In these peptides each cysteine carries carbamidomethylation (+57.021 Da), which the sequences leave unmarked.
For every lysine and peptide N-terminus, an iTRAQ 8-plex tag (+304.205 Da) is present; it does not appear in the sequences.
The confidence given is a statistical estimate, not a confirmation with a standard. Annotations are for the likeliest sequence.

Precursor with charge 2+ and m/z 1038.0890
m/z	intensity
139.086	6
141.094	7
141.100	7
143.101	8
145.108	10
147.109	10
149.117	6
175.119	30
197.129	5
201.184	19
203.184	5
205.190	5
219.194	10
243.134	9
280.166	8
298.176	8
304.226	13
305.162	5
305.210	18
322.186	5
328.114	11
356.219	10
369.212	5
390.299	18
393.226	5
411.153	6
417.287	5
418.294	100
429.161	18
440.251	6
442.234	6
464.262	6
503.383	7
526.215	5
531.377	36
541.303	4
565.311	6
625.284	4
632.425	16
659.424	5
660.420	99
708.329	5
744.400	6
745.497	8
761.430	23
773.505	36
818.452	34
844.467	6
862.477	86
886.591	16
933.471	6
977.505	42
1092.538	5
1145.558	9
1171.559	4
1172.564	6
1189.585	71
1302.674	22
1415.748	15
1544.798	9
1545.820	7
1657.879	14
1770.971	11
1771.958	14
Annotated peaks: 418.294 (b1), 660.420 (b3), 862.477 (y8), 1189.585 (y11), 977.505 (y9), 773.505 (b4), 531.377 (b2), 175.119 (y1), 761.430 (y7), 1302.674 (y12), 305.210 (tag ion), 429.161 (int. PDDT), 390.299 (a1), 632.425 (a3), 886.591 (b5), 1415.748 (y13), 1657.879 (y15), 328.114 (int. PDD), 356.219 (int. LEI), 243.134 (int. LE), 1544.798 (y14), 280.166 (int. TPV-18), 298.176 (int. TPV), 503.383 (a2), 440.251 (int. PVTAA), 844.467 (y8-18), 565.311 (y5), 744.400 (y7-17), 1172.564 (y11-17), 464.262 (y4), 1092.538 (y10), 322.186 (y2), 393.226 (y3), 369.212 (int. PVTA), 197.129 (int. PV), 305.162 (y2-17), 526.215 (int. PDDTP), 1171.559 (y11-18), 625.284 (int. PDDTPV)
Matches:
1) LLEIIPDDTPVTAAFR (0.99)
Molecular formula: C88[13C]7H155N22[15N]O28 | Monoisotopic mass: 2074.1617 Da | Bonds covered: 14 of 15 | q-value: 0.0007 | Protein's organism: Phaeodactylum tricornutum | Order not shown by the fragments: P10-V11

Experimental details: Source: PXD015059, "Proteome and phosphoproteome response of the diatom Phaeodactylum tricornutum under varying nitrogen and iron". The sample derives from Phaeodactylum tricornutum. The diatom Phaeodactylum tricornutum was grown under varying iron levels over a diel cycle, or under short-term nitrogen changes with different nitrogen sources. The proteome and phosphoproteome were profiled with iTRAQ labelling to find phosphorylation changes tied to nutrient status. Conditions of this sample: material: cells. The proteins were cleaved with trypsin. Analysis was carried out on LTQ Orbitrap Velos.